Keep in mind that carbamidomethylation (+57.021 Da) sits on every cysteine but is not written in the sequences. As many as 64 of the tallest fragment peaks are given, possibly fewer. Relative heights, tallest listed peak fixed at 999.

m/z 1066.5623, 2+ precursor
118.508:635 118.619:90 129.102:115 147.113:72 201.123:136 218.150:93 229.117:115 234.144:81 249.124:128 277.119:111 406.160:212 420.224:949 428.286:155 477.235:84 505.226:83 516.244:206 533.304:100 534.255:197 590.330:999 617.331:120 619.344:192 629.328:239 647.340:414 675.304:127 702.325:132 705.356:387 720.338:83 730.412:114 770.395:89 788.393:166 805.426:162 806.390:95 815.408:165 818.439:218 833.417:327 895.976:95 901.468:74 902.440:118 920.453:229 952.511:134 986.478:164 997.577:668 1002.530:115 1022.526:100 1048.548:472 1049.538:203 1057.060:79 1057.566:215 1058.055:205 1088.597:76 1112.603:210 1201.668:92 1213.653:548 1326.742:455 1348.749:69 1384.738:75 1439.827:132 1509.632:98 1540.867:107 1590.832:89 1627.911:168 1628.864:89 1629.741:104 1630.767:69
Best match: FEEVSTLITDPAVIADQKR 99%
Error: -2.8 ppm | Matched intensity: 32% | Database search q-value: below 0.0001 | Protein: Peptide chain release factor 1 (prfA, A0A412XTP8) | Position in protein: 18-36 | Species: Bacteroides intestinalis | Precursor neutral mass: 2131.110 Da
Peak identities:
617.331 y5
730.412 y6
997.577 y9
1112.603 y10
1213.653 y11
1326.742 y12
1439.827 y13
1540.867 y14
1627.911 y15
277.119 b2
406.160 b3
505.226 b4
806.390 b7
675.304 b6-18
788.393 b7-18
901.468 b8-18
1002.530 b9-18
249.124 a2
477.235 a4
1057.566 p-18^2
1058.055 p-17^2

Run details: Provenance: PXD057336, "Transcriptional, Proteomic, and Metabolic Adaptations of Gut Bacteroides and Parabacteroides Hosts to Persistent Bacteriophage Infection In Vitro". The sample was digested using trypsin. Acquisition details: instrument Orbitrap Exploris 480, fragmentation HCD.